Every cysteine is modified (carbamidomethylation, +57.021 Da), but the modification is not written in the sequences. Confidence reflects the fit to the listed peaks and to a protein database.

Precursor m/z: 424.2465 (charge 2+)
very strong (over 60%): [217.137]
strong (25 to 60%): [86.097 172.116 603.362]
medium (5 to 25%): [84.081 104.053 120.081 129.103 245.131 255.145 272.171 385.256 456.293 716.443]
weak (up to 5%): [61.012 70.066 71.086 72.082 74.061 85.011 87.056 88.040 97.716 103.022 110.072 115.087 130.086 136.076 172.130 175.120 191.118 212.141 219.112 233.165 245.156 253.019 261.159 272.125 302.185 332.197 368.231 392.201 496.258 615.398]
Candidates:
* MIFAIPR | 0.99
Elemental formula: C40H66N10O8S | Theoretical neutral mass: 846.4786 Da | Matched intensity: 80% | Bond coverage: 6 of 6 | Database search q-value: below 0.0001 | Organism: Staphylococcus aureus | Neutral mass: 846.478 Da
Annotated peaks: 175.120: y1, 272.171: y2, 385.256: y3, 456.293: y4, 603.362: y5, 302.185: y5^2, 716.443: y6, 245.131: b2, 392.201: b3, 255.145: y2-NH3, 368.231: y3-NH3, 217.137: a2, 191.118: int(FA-CO), 219.112: int(FA), 233.165: int(IF-CO), 261.159: int(IF), 332.197: int(IFA), 70.066: P immonium, 86.097: L/I immonium, 104.053: M immonium, 120.081: F immonium

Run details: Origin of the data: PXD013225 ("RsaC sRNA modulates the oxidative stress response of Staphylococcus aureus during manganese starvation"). The specimen is from Staphylococcus aureus. Sample conditions: material: cytoplasmic proteins; method: label-free nanoLC-MS/MS. enzyme=trypsin.